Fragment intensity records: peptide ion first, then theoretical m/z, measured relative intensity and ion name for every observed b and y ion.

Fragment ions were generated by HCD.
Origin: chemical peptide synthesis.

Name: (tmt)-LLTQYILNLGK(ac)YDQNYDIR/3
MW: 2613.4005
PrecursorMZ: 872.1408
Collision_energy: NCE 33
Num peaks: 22
175.119 210 y1+
288.203 579 y2+
343.254 40 b1+
403.230 140 y3+
456.338 120 b2+
557.386 110 b3+
566.293 100 y4+
680.336 150 y5+
685.445 629 b4+
808.395 270 y6+
848.508 999 b5+
923.422 370 y7+
961.592 629 b6+
1074.676 330 b7+
1086.485 549 y8+
1188.719 170 b8+
1256.591 140 y9+
1301.803 70 b9+
1313.612 470 y10+
1358.824 120 b10+
1426.696 70 y11+
1540.739 150 y12+

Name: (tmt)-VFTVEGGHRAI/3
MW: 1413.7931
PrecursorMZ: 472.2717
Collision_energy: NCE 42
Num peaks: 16
132.102 20 y1+
203.139 20 y2+
248.653 90 y4++
277.164 20 y5++
305.675 30 y6++
329.239 999 b1+
359.240 140 y3+
476.307 929 b2+
496.299 80 y4+
528.787 30 b8++
553.320 90 y5+
577.355 679 b3+
610.342 410 y6+
676.423 70 b4+
739.385 210 y7+
838.453 20 y8+

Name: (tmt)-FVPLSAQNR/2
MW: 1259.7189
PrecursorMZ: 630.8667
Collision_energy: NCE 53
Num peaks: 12
175.119 360 y1+
289.162 70 y2+
377.239 999 b1+
417.220 40 y3+
476.307 679 b2+
488.258 40 y4+
573.360 30 b3+
575.290 40 y5+
686.444 50 b4+
688.374 10 y6+
773.476 20 b5+
785.426 60 y7+

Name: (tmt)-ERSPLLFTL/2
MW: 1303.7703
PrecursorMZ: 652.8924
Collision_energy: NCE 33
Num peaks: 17
132.102 60 y1+
233.150 519 y2+
359.213 50 b1+
380.218 80 y3+
406.745 160 b5++
463.287 569 b6++
493.302 10 y4+
515.314 50 b2+
536.821 999 b7++
587.345 959 b8++
602.346 50 b3+
703.439 30 y6+
812.483 70 b5+
925.567 180 b6+
946.572 20 y8+
1072.635 130 b7+
1173.683 20 b8+

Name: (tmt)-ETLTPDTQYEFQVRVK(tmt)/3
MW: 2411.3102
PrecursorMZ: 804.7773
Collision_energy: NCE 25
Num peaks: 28
316.226 20 y3++
359.213 240 b1+
365.760 10 y4++
376.276 230 y1+
429.790 20 y5++
460.260 130 b2+
475.344 90 y2+
503.324 450 y6++
567.845 20 y7++
573.345 190 b3+
631.445 20 y3+
649.377 50 y8++
674.392 490 b4+
730.514 20 y4+
763.930 999 y10++
771.445 20 b5+
821.444 20 y11++
858.572 30 y5+
869.970 460 y12++
886.472 290 b6+
920.494 200 y13++
969.494 50 b14++
977.036 90 y14++
987.520 30 b7+
1019.028 50 b15++
1027.560 170 y15++
1115.578 40 b8+
1407.684 40 b10+

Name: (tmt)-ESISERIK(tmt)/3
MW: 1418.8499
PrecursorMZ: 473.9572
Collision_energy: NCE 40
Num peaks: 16
323.234 200 y3++
359.213 320 b1+
376.276 999 y1+
387.755 30 y4++
431.271 60 y5++
446.245 669 b2+
466.256 210 b6++
487.813 30 y6++
489.360 529 y2+
531.329 450 y7++
559.329 380 b3+
645.461 20 y3+
646.361 300 b4+
775.404 180 b5+
861.536 40 y5+
1061.652 40 y7+

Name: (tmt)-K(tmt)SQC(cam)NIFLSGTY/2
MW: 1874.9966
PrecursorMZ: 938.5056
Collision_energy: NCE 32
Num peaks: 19
182.081 40 y1+
283.129 50 y2+
340.150 10 y3+
427.182 20 y4+
540.266 20 y5+
587.428 40 b1+
595.342 639 b6++
668.876 999 b7++
674.460 10 b2+
687.335 20 y6+
725.418 609 b8++
768.934 300 b9++
797.445 130 b10++
802.519 20 b3+
847.969 150 b11++
1076.592 50 b5+
1189.676 60 b6+
1336.745 50 b7+
1449.829 20 b8+